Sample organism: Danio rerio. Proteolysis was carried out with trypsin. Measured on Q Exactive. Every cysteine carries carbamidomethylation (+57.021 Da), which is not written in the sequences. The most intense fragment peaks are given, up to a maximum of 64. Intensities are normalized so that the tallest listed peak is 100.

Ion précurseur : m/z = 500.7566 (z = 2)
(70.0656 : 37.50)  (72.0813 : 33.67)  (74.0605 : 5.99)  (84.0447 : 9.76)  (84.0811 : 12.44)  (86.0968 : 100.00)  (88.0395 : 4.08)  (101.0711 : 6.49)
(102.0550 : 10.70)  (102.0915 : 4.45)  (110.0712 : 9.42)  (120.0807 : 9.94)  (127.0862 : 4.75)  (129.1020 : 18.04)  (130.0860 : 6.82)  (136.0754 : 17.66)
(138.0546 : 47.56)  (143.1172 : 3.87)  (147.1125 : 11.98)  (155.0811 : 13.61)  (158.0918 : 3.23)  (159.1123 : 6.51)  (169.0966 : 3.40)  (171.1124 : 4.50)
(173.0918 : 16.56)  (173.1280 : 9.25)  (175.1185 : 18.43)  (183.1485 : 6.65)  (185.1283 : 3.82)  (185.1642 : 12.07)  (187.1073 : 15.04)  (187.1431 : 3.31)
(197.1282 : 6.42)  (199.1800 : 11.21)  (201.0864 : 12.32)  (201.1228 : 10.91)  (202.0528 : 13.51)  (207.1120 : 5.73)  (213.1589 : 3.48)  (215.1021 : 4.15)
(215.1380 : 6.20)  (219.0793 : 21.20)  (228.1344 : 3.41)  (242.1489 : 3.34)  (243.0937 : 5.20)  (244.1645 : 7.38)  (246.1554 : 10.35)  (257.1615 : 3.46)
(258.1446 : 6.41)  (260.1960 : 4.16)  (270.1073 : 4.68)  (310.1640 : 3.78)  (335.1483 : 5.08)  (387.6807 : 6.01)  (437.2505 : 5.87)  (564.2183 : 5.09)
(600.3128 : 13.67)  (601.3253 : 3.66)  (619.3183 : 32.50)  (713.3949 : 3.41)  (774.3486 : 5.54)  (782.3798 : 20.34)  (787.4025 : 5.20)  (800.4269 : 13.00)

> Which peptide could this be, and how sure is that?
AESLYYVR [near certain]

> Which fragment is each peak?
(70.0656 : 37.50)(unknown)  (72.0813 : 33.67)(imm V)  (74.0605 : 5.99)(unknown)  (84.0447 : 9.76)(imm E-H2O)  (84.0811 : 12.44)(unknown)  (86.0968 : 100.00)(imm L/I)  (88.0395 : 4.08)(unknown)  (101.0711 : 6.49)(unknown)
(102.0550 : 10.70)(imm E)  (102.0915 : 4.45)(unknown)  (110.0712 : 9.42)(unknown)  (120.0807 : 9.94)(unknown)  (127.0862 : 4.75)(unknown)  (129.1020 : 18.04)(unknown)  (130.0860 : 6.82)(unknown)  (136.0754 : 17.66)(imm Y)
(138.0546 : 47.56)(unknown)  (143.1172 : 3.87)(unknown)  (147.1125 : 11.98)(unknown)  (155.0811 : 13.61)(unknown)  (158.0918 : 3.23)(y(1)-NH3)  (159.1123 : 6.51)(unknown)  (169.0966 : 3.40)(unknown)  (171.1124 : 4.50)(unknown)
(173.0918 : 16.56)(a(2))  (173.1280 : 9.25)(unknown)  (175.1185 : 18.43)(y(1))  (183.1485 : 6.65)(unknown)  (185.1283 : 3.82)(unknown)  (185.1642 : 12.07)(unknown)  (187.1073 : 15.04)(unknown)  (187.1431 : 3.31)(unknown)
(197.1282 : 6.42)(unknown)  (199.1800 : 11.21)(unknown)  (201.0864 : 12.32)(b(2))  (201.1228 : 10.91)(unknown)  (202.0528 : 13.51)(unknown)  (207.1120 : 5.73)(unknown)  (213.1589 : 3.48)(unknown)  (215.1021 : 4.15)(unknown)
(215.1380 : 6.20)(unknown)  (219.0793 : 21.20)(unknown)  (228.1344 : 3.41)(unknown)  (242.1489 : 3.34)(unknown)  (243.0937 : 5.20)(unknown)  (244.1645 : 7.38)(unknown)  (246.1554 : 10.35)(unknown)  (257.1615 : 3.46)(y(2)-NH3)
(258.1446 : 6.41)(unknown)  (260.1960 : 4.16)(unknown)  (270.1073 : 4.68)(b(3)-H2O)  (310.1640 : 3.78)(unknown)  (335.1483 : 5.08)(unknown)  (387.6807 : 6.01)(unknown)  (437.2505 : 5.87)(y(3))  (564.2183 : 5.09)(unknown)
(600.3128 : 13.67)(y(4))  (601.3253 : 3.66)(unknown)  (619.3183 : 32.50)(unknown)  (713.3949 : 3.41)(y(5))  (774.3486 : 5.54)(unknown)  (782.3798 : 20.34)(unknown)  (787.4025 : 5.20)(unknown)  (800.4269 : 13.00)(y(6))

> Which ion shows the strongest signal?
Assignment for m/z 86.0968: imm L/I, i.e. the immonium ion of leucine or isoleucine.

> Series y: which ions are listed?
y1, y3, y4, y5 and y6.

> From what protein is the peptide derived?
Eukaryotic translation elongation factor 1 delta b (Guanine nucleotide exchange protein) isoform X1 (eef1db, A0A8M2B7W1), residues 53 to 60.